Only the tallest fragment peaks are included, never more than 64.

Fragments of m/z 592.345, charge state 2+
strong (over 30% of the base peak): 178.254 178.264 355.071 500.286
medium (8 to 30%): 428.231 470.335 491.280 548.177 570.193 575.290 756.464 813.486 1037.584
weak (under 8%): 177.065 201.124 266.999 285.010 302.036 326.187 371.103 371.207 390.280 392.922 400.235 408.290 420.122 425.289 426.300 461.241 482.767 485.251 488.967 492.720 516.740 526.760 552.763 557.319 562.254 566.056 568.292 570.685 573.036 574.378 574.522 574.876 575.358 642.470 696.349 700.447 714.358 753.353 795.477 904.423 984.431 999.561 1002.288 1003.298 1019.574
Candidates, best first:
#1 ALWGGTQPLLK - 0.99
Modified residues: none
Chemical formula: C56H90N14O14
Calculated mass: 1182.6761 Da
Explained intensity: 31%
Bond coverage: 6 of 10
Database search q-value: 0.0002
Protein match: Transmembrane protein 234 (TMEM234, Q8WY98)
Location: 16-26
Order not shown by the fragments: A1-L2, T6-Q7, P8-L10
Peak identities: 470.335 y4 | 756.464 y7 +GTQ | 813.486 y8 +G | 999.561 y9 +W | 500.286 y9++ | 371.207 b3 +ALW | 428.231 b4 +G | 485.251 b5 +G | 714.358 b7 +TQ | 1037.584 b10 +PLL | 795.477 y8-H2O | 491.280 y9-H2O++ | 568.292 b6-H2O | 696.349 b7-H2O | 1019.574 b10-H2O | 400.235 a4

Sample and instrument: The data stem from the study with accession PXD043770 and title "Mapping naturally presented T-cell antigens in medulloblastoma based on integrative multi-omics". Sample from Homo sapiens. Tissue lysed in CHAPS buffer; HLA-I (W6/32) and HLA-II (Tü39/L243) immunoaffinity purification, TFA elution, ultrafiltration; some ZipTip C18 desalted, others direct injection; label-free DDA on Orbitrap Fusion Lumos. Sample conditions: material: brain tumor tissue; clinical group: medulloblastoma; extract: HLA class I immunoprecipitation (W6/32). Keep in mind that nobody digested this sample with a protease before measuring it. Which instrument and fragmentation? Orbitrap Fusion Lumos and CID.